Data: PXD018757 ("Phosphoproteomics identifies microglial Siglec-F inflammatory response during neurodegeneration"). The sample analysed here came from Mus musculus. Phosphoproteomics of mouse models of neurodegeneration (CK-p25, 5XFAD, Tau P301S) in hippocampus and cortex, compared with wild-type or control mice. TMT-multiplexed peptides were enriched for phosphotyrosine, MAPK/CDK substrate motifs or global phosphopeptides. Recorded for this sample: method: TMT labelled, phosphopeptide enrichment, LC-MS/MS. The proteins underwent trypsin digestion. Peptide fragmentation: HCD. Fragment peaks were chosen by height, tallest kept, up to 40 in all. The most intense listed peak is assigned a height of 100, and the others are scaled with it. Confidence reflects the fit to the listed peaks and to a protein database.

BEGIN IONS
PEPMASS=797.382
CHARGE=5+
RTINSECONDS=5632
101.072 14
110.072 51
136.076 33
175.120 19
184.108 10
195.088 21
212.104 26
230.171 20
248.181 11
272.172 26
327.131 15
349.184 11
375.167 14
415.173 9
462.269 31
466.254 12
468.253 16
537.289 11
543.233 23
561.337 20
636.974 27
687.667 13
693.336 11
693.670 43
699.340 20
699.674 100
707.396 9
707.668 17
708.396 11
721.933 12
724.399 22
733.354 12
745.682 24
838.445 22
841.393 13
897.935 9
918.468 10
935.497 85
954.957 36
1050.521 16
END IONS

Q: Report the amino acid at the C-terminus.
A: Arginine, written R.

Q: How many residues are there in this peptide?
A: 34 residues in total.

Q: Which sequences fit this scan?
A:
1) HGGYQPSDEHK(tmt)TDLNPDNLQGGDDLDPNYVLSSR - 0.99

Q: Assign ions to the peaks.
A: 101.07 (immonium Q), 110.07 (immonium H), 136.08 (immonium Y), 175.12 (y1), 184.11 (internal NP-CO), 195.09 (b2), 212.10 (internal NP), 230.17 (whole tag), 327.13 (internal NPD), 349.18 (y3), 375.17 (internal PNY), 415.17 (b4), 462.27 (y4), 468.25 (y8(2+)), 543.23 (b5), 561.34 (y5), 636.97 (b15(3+)), 707.67 (b17(3+)), 724.40 (y6), 733.35 (b11(2+)), 745.68 (b18(3+)), 838.45 (y7), 841.39 (b13(2+)), 897.94 (b14(2+)), 918.47 (y8-NH3), 935.50 (y8), 954.96 (b15(2+)), 1050.52 (y9)